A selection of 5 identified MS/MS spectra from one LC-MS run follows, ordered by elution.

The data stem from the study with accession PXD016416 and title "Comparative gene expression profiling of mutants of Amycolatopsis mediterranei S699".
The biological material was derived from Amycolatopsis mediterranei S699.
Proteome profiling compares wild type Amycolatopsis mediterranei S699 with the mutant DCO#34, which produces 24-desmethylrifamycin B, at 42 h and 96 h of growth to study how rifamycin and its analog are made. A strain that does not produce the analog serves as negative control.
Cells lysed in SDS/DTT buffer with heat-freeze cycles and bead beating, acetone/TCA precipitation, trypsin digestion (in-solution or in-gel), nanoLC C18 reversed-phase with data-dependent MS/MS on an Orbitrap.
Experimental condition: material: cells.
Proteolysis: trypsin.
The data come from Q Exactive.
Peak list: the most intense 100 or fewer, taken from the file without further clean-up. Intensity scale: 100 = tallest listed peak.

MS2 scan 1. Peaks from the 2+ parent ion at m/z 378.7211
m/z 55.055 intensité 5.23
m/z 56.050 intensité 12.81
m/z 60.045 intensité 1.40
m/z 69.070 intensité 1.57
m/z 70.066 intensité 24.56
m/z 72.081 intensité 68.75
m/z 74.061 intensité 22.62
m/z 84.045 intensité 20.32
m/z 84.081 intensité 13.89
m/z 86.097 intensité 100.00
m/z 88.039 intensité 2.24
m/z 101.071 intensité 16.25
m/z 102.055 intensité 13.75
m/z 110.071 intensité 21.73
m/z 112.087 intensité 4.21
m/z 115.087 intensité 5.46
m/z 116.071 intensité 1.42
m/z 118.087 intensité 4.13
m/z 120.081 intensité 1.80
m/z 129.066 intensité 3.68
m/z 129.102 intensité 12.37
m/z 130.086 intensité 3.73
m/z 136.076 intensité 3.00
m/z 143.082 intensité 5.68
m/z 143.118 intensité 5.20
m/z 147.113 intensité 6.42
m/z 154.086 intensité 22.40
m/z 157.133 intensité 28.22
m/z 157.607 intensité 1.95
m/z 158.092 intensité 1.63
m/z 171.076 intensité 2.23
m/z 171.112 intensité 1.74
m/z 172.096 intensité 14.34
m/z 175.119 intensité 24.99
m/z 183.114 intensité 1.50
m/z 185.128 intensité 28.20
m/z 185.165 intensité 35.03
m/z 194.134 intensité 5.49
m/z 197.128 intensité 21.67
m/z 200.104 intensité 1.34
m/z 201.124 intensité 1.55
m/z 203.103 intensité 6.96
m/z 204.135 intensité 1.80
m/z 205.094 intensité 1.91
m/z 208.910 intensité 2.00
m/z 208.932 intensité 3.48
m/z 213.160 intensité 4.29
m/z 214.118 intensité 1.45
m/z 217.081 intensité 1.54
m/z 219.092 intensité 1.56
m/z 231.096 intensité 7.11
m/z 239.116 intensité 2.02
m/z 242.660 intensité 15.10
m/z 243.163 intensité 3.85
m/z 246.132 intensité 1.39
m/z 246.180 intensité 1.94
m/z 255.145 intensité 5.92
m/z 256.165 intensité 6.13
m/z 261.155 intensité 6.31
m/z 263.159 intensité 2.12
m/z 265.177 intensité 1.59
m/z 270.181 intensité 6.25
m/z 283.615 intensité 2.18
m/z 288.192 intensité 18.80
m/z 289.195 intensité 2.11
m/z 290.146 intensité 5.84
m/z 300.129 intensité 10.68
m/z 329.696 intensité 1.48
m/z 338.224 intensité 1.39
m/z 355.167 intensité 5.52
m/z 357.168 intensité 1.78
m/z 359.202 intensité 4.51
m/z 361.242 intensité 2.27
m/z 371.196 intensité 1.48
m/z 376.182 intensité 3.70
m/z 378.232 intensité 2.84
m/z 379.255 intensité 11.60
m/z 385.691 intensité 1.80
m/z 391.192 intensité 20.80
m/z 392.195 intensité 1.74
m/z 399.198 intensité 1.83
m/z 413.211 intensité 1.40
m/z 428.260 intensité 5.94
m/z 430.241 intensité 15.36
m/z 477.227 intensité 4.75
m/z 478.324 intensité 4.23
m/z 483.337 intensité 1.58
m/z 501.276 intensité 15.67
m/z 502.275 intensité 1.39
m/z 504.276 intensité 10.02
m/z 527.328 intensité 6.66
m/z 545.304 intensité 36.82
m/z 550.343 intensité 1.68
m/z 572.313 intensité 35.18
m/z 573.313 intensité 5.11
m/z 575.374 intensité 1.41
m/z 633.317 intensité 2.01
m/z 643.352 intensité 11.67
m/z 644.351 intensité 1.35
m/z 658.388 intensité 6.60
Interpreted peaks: y(1) +R = 175.119; y(3) +SP = 359.202; y(4) +A = 430.241; y(5) +A = 501.276; y(6) +A = 572.313; y(7) +A = 643.352; b(2) +LA = 185.128; b(3) +A = 256.165; y(1)-NH3 = 158.092; y(2)-NH3 = 255.145; y(4)-NH3 = 413.211; a(2) = 157.133; internal AAA = 214.118; S immonium = 60.045; P immonium = 70.066; L/I immonium = 86.097; R-NH3 immonium = 112.087; y(5) isotope = 502.275; y(6) isotope = 573.313; y(7) isotope = 644.351
Possible peptides:
1. LAAAASPR | almost certain, 99%
Modified residues: none | Bond coverage: 6 of 7 | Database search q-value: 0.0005 | From protein: Galactokinase (RAM_12285, A0A9R0NUN5) | Position in protein: 52-59 | Precursor neutral mass: 755.428 Da

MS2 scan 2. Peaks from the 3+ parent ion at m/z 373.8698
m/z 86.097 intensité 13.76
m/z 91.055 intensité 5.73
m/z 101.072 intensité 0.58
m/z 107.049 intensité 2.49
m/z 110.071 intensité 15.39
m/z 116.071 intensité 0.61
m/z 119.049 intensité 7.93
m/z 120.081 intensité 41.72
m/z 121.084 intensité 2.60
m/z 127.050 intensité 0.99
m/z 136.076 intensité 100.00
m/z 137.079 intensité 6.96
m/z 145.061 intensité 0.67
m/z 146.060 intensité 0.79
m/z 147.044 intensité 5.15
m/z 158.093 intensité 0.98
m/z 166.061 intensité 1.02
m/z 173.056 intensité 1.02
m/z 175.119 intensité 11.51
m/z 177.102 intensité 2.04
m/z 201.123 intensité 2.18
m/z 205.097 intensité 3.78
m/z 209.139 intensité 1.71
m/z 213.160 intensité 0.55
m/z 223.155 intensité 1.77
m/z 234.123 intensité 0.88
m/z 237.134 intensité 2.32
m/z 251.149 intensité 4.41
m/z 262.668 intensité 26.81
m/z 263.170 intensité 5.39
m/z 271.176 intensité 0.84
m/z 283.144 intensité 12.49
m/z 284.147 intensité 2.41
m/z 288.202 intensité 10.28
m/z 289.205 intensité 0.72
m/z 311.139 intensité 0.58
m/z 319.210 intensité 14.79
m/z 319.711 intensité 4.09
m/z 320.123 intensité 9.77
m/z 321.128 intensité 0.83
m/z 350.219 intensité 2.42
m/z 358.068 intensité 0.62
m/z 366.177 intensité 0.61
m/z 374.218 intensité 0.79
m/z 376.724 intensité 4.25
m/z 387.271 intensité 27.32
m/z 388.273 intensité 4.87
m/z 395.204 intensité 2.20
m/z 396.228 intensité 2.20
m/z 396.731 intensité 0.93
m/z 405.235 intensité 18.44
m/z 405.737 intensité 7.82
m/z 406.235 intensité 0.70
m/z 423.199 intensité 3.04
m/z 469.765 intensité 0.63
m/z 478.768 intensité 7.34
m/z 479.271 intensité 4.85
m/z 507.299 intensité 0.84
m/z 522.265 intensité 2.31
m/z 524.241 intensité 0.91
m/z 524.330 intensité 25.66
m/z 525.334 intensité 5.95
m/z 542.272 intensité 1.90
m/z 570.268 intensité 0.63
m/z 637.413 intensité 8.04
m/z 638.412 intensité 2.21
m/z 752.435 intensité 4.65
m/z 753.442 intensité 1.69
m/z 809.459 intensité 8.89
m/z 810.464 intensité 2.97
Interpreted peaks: y(1) +R = 175.119; y(2) +L = 288.202; y(3) +V = 387.271; y(4) +H = 524.330; y(4)++ = 262.668; y(5) +L = 637.413; y(5)++ = 319.210; y(6) +D = 752.435; y(6)++ = 376.724; y(7) +G = 809.459; y(7)++ = 405.235; y(8)++ +F = 478.768; b(2) +YF = 311.139; y(1)-NH3 = 158.093; y(2)-NH3 = 271.176; y(4)-NH3 = 507.299; y(7)-H2O++ = 396.228; y(8)-H2O++ = 469.765; a(2) = 283.144; internal GD-CO = 145.061; internal GD = 173.056; internal FG-CO = 177.102; internal FG = 205.097; internal HV-CO = 209.139; internal VL = 213.160; internal LH-CO = 223.155; internal HV = 237.134; internal LH = 251.149; internal FGD = 320.123; internal LHV = 350.219; internal DLH = 366.177; internal GDLH = 423.199; L/I immonium = 86.097; H immonium = 110.071; F immonium = 120.081; Y immonium = 136.076; F immonium isotope = 121.084; Y immonium isotope = 137.079; y(4)++ isotope = 263.170; a(2) isotope = 284.147; y(2) isotope = 289.205; y(5)++ isotope = 319.711; internal FGD isotope = 321.128; y(3) isotope = 388.273; y(7)-H2O++ isotope = 396.731; y(7)++ isotope = 405.737; y(7)++ 2nd isotope = 406.235; y(8)++ isotope = 479.271; y(4) isotope = 525.334; y(5) isotope = 638.412; y(6) isotope = 753.442; y(7) isotope = 810.464
Possible peptides:
1. YFGDLHVLR | almost certain, 99%
Modified residues: none | Bond coverage: 8 of 8 | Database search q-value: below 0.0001 | From protein: ABC-type polar-amino-acid transporter (RAM_12020, A0A9R0NUG9) | Position in protein: 10-18 | Precursor neutral mass: 1118.588 Da

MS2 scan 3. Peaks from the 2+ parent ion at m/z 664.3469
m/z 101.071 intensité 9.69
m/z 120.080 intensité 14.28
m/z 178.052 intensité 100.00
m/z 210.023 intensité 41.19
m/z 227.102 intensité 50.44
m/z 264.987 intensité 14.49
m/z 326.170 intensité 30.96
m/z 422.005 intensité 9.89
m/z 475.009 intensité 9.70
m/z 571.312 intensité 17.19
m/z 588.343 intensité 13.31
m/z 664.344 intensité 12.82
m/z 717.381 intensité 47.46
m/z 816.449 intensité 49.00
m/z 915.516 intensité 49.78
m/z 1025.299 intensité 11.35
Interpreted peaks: y(6) = 588.343; y(7) +E = 717.381; y(8) +V = 816.449; y(9) +V = 915.516; y(11)++ +PE = 571.312; internal PEV = 326.170
Possible peptides:
1. ADPEVVEALAASR | highly likely, 90%
Modified residues: none | Bond coverage: 5 of 12 | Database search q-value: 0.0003 | From protein: Xylose isomerase (xylA, A0A9R0P394) | Position in protein: 320-332 | Precursor neutral mass: 1326.679 Da

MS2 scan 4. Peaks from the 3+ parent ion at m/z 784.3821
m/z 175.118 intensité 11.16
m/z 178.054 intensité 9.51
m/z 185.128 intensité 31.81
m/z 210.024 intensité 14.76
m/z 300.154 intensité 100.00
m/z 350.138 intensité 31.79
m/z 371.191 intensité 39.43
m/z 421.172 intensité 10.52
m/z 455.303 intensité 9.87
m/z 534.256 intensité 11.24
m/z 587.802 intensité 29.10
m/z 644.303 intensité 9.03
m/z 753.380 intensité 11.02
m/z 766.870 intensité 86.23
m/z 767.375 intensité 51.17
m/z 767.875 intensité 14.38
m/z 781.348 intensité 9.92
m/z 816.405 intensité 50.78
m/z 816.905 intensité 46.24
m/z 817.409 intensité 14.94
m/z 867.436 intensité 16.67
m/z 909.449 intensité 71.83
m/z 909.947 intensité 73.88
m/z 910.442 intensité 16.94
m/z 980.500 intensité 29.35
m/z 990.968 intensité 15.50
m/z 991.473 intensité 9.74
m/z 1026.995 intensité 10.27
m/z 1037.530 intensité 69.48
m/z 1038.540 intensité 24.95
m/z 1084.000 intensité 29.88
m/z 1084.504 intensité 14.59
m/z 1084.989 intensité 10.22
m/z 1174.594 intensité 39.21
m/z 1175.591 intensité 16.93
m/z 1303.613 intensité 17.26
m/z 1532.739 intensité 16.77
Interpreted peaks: y(1) +R = 175.118; y(7) = 753.380; y(8) +N = 867.436; y(9) +L = 980.500; y(10) +G = 1037.530; y(11) +H = 1174.594; y(11)++ = 587.802; y(12) +E = 1303.613; y(15) +SAA = 1532.739; y(15)++ = 766.870; y(16)++ +V = 816.405; y(17)++ +W = 909.449; y(18)++ +Y = 990.968; y(20)++ +DA = 1084.000; b(2) +AL = 185.128; b(3) +D = 300.154; b(4) +A = 371.191; b(5) +Y = 534.256; y(15)++ isotope = 767.375; y(15)++ 2nd isotope = 767.875; y(16)++ isotope = 816.905; y(16)++ 2nd isotope = 817.409; y(17)++ isotope = 909.947; y(17)++ 2nd isotope = 910.442; y(18)++ isotope = 991.473; y(10) isotope = 1038.540; y(20)++ isotope = 1084.504; y(11) isotope = 1175.591
Possible peptides:
1. ALDAYWVSAAEHGLNASTFTAR | almost certain, 99%
Modified residues: none | Bond coverage: 13 of 21 | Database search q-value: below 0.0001 | From protein: citrate synthase (unknown stereospecificity) (RAM_43385, A0A9R0UDN2) | Position in protein: 175-196 | Precursor neutral mass: 2350.124 Da

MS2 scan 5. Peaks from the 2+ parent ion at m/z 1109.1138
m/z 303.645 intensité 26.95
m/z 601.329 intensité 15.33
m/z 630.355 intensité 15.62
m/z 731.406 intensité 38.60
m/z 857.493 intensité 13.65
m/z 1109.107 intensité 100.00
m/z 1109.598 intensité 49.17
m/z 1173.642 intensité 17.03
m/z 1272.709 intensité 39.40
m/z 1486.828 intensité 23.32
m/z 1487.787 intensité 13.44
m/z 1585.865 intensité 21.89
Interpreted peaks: y(5) = 630.355; y(10) = 1173.642; y(11) +V = 1272.709; y(14) +VDV = 1585.865; y(15)++ +K = 857.493; b(7) = 731.406; p++ = 1109.107
Possible peptides:
1. GLFADKVDVVTETLVEQVVR | highly likely, 90%
Modified residues: none | Bond coverage: 6 of 19 | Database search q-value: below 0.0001 | From protein: ATP synthase subunit delta (atpH, A0A9R0P4Z2) | Position in protein: 159-178 | Precursor neutral mass: 2216.213 Da